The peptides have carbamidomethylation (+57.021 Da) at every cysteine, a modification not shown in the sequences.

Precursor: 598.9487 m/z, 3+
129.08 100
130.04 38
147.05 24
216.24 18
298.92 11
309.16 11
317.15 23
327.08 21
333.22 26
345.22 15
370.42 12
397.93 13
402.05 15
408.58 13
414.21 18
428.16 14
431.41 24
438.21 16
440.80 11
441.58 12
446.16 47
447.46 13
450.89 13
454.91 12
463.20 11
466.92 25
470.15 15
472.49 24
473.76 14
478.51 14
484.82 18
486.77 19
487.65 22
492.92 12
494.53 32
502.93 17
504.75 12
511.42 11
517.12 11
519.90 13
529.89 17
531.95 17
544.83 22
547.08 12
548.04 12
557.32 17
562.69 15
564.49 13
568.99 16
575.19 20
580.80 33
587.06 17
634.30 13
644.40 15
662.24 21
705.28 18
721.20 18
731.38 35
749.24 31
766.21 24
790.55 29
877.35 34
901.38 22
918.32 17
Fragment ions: 147.05 is y1 +K, 333.22 is y3 +GE, 317.15 is b2 +CR, 575.19 is b4 +EE, 662.24 is b5 +S, 749.24 is b6 +S, 877.35 is b7 +K, 129.08 is y1-18, 428.16 is b3-18 or y4-18, 446.16 is b3 or y4
Leading candidate: CREESSKQESQLGEK (prob. 99%)
Calculated monoisotopic mass: 1793.8214 Da
Explained intensity: 27%
Bond coverage: 7 of 14
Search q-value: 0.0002
Order taken from the database: C1-R2, Q8-L12, G13-E14

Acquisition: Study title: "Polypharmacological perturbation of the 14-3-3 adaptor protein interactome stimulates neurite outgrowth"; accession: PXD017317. This one is from Rattus norvegicus. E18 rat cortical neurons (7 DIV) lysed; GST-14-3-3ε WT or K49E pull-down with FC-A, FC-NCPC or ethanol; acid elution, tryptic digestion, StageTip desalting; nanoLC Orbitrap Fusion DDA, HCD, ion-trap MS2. enzyme=trypsin. Which instrument? Orbitrap Fusion. Expect fragment mass errors of up to 0.5 m/z.